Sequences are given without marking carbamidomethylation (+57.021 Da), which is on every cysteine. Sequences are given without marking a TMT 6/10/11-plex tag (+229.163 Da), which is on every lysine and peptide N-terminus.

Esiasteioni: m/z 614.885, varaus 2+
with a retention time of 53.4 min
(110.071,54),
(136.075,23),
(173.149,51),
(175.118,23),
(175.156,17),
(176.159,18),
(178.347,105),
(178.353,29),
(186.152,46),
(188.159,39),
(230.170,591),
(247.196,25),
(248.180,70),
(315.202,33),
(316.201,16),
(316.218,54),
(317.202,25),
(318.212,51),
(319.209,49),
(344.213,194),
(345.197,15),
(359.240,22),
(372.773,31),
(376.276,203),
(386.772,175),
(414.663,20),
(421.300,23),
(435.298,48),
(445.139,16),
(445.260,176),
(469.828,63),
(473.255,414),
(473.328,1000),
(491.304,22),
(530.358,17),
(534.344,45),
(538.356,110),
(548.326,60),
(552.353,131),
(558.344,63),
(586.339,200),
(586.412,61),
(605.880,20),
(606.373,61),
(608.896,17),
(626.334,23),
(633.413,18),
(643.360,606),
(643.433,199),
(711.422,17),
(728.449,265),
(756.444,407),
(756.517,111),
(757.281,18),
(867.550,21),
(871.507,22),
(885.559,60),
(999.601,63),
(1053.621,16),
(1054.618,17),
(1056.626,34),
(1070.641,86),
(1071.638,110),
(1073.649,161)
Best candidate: NELGLPK, probability 80%; or NEIGLPK, probability 15%
Mass alone cannot separate the I and L versions.
Observed mass: 1227.755 Da
Identified fragments for the first candidate: y1 = 376.276, y2 = 473.328, y3 = 586.412, y4 = 643.433, y5 = 756.517, y6 = 885.559, b1 = 344.213, b2 = 473.255, b3 = 586.339, b4 = 643.360, b5 = 756.444, y6-H2O = 867.550, b4-NH3 = 626.334, a1 = 316.218, a2 = 445.260, a3 = 558.344, a5 = 728.449, prec-H2O^2 = 605.880, prec-NH3^2 = 606.373, cleaved tag = 230.170

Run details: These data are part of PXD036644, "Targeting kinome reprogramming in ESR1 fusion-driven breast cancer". Organisms in this study: Homo sapiens and Mus musculus. The sample: material: patient-derived xenograft tumor; clinical group: ER-positive breast cancer; fraction: 04. Cleavage enzyme: trypsin. Acquired on LTQ Orbitrap with HCD.